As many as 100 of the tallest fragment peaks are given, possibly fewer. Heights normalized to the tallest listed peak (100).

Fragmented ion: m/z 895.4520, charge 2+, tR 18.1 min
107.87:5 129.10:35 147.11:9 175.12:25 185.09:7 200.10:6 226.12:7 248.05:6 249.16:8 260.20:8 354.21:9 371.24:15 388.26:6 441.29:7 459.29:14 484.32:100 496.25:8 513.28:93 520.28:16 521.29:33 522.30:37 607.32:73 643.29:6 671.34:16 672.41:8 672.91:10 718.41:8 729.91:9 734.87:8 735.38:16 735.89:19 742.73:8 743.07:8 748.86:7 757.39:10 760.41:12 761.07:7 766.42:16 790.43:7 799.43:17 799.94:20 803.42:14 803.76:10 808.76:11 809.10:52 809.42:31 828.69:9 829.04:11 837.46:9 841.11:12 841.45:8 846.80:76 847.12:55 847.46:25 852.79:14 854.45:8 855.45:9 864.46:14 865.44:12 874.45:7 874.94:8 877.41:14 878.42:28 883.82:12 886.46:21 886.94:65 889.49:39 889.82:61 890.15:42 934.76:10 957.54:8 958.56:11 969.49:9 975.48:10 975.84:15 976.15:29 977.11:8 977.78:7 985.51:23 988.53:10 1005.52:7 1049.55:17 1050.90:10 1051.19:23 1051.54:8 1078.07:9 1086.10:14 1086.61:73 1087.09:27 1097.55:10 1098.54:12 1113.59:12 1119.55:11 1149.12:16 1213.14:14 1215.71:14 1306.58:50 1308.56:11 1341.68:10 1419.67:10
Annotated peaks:
175.12	y1 +R
371.24	y3 +PV
484.32	y4 +L
607.32	y10^2+
757.39	y13^2+ +AND
1306.58	b11
1419.67	b12 +L
354.21	y3-17
988.53	y8-17
748.86	y13-17^2+
249.16	a2
886.46	precursor-18^2+
886.94	precursor-17^2+
Match: IYANDAHSYRDLPVR
Est. probability: 90%
Mods: none
Molecular formula: C79H120N24O24
Calculated monoisotopic mass: 1788.8907 Da
Error: -0.7 ppm
Share of listed intensity explained: 21%
Backbone bonds with an ion: 5 of 14
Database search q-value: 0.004
Source protein: Threonine--tRNA ligase (thrS, B2UMJ4)
Residues: 326-340

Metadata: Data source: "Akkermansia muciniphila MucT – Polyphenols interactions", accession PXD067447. Source organism: Akkermansia muciniphila ATCC BAA-835. Conditions of this sample: strain: MucT (ATCC BAA-835); material: cells; medium: basal medium; treatment: vehicle control; time: 12 h. The proteins had been digested by trypsin. Instrument and fragmentation method: Orbitrap Exploris 480, HCD.